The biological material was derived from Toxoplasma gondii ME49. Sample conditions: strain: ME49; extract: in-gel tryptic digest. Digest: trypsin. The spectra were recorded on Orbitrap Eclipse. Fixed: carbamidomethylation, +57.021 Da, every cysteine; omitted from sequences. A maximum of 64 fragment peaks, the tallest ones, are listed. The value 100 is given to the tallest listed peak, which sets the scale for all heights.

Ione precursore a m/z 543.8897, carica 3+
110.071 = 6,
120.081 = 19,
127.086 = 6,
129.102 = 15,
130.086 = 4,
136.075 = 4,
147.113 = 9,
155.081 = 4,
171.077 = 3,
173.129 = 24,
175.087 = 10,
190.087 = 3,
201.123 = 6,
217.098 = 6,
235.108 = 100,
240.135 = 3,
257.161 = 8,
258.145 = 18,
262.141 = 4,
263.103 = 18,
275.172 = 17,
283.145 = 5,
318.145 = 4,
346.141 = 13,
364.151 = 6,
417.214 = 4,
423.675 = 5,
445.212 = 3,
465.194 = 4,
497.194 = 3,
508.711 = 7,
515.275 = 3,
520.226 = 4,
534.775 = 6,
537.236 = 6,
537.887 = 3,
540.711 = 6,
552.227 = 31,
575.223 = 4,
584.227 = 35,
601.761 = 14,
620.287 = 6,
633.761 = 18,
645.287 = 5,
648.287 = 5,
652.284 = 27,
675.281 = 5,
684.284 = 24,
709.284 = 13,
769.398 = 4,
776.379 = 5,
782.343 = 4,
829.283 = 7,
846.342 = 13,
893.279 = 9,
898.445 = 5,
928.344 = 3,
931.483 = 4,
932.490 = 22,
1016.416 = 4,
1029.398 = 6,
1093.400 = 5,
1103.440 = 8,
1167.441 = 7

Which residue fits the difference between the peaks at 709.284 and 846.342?
The residue matching the gap of 137.058 is histidine (H), residue mass 137.059.

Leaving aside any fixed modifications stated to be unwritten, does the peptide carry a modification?
Yes, record oxidation on M7 and oxidation on M11.

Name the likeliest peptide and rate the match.
DFTVSSM[+15.9949]HGDM[+15.9949]DQK
P(correct): 99%

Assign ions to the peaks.
  110.071 H immonium
  120.081 F immonium
  129.102 y1-18
  130.086 y1-17
  147.113 y1
  173.129 int(TV-28)
  201.123 int(TV)
  235.108 a2
  257.161 y2-18
  258.145 y2-17
  263.103 b2
  275.172 y2
  346.141 b3-18
  364.151 b3
  423.675 y7(2+)
  445.212 b4-18
  465.194 y8-64(2+)
  497.194 y8(2+)
  508.711 y9-64(2+)
  537.236 y4
  537.887 precursor-18(3+)
  540.711 y9(2+)
  552.227 y10-64(2+)
  575.223 y10-18(2+)
  584.227 y10(2+)
  601.761 y11-64(2+)
  633.761 y11(2+)
  645.287 y6-64
  652.284 y12-64(2+)
  675.281 y12-18(2+)
  684.284 y12(2+)
  709.284 y6
  782.343 y7-64
  846.342 y7
  1016.416 y9-64
  1103.440 y10-64
  1167.441 y10

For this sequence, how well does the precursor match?
We calculate m/z 543.8888, so the error is +1.6 ppm.

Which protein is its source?
RNA helicase (TGME49_250770, A0A125YLG2), residues 302 to 315.

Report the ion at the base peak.
m/z 235.108 corresponds to a2, i.e. the first 2 residues (DF), charge 1+, minus CO.